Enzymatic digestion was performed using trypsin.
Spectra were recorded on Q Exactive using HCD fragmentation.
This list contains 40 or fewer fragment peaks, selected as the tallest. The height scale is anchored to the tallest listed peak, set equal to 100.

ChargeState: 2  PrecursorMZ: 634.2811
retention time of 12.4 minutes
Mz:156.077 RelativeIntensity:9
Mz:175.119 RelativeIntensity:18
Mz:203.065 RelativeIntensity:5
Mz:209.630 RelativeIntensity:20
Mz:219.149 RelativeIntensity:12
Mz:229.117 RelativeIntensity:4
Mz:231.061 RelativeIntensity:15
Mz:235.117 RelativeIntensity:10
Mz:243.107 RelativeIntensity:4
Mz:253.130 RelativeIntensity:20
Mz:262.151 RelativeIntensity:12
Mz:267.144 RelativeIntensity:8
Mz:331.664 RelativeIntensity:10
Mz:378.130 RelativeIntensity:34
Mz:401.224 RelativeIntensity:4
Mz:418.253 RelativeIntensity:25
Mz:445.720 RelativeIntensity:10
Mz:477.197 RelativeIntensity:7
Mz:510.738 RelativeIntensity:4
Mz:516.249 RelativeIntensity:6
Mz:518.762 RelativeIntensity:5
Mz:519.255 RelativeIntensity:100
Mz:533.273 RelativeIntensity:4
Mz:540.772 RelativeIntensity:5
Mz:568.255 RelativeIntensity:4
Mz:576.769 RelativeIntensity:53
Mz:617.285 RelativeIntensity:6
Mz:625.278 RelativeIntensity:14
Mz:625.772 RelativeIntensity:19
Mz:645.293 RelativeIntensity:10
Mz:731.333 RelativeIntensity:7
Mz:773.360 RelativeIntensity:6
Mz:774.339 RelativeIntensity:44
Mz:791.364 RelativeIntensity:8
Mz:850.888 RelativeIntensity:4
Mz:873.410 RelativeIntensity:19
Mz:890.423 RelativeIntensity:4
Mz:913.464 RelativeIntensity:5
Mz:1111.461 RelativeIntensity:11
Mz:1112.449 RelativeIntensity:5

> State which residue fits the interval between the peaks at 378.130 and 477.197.
Peak-to-peak difference 99.067; matches valine (V), residue mass 99.068.

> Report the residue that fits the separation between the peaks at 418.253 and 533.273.
The step is 115.020; aspartate (D) has residue mass 115.027 and matches it.

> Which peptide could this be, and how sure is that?
1. DDFVEQ[+0.9840]DRSR (99%)

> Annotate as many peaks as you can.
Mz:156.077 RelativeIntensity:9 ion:unknown
Mz:175.119 RelativeIntensity:18 ion:y1
Mz:203.065 RelativeIntensity:5 ion:a2
Mz:209.630 RelativeIntensity:20 ion:unknown
Mz:219.149 RelativeIntensity:12 ion:unknown
Mz:229.117 RelativeIntensity:4 ion:int VE
Mz:231.061 RelativeIntensity:15 ion:b2
Mz:235.117 RelativeIntensity:10 ion:unknown
Mz:243.107 RelativeIntensity:4 ion:unknown
Mz:253.130 RelativeIntensity:20 ion:unknown
Mz:262.151 RelativeIntensity:12 ion:y2
Mz:267.144 RelativeIntensity:8 ion:unknown
Mz:331.664 RelativeIntensity:10 ion:y5^2
Mz:378.130 RelativeIntensity:34 ion:b3
Mz:401.224 RelativeIntensity:4 ion:y3-NH3
Mz:418.253 RelativeIntensity:25 ion:y3
Mz:445.720 RelativeIntensity:10 ion:y7^2
Mz:477.197 RelativeIntensity:7 ion:b4
Mz:510.738 RelativeIntensity:4 ion:y8-NH3^2
Mz:516.249 RelativeIntensity:6 ion:y4-NH3
Mz:518.762 RelativeIntensity:5 ion:unknown
Mz:519.255 RelativeIntensity:100 ion:y8^2
Mz:533.273 RelativeIntensity:4 ion:y4
Mz:540.772 RelativeIntensity:5 ion:unknown
Mz:568.255 RelativeIntensity:4 ion:y9-NH3^2
Mz:576.769 RelativeIntensity:53 ion:y9^2
Mz:617.285 RelativeIntensity:6 ion:unknown
Mz:625.278 RelativeIntensity:14 ion:prec-H2O^2
Mz:625.772 RelativeIntensity:19 ion:prec-NH3^2
Mz:645.293 RelativeIntensity:10 ion:y5-NH3
Mz:731.333 RelativeIntensity:7 ion:unknown
Mz:773.360 RelativeIntensity:6 ion:y6-H2O
Mz:774.339 RelativeIntensity:44 ion:y6-NH3
Mz:791.364 RelativeIntensity:8 ion:y6
Mz:850.888 RelativeIntensity:4 ion:unknown
Mz:873.410 RelativeIntensity:19 ion:y7-NH3
Mz:890.423 RelativeIntensity:4 ion:y7
Mz:913.464 RelativeIntensity:5 ion:unknown
Mz:1111.461 RelativeIntensity:11 ion:unknown
Mz:1112.449 RelativeIntensity:5 ion:unknown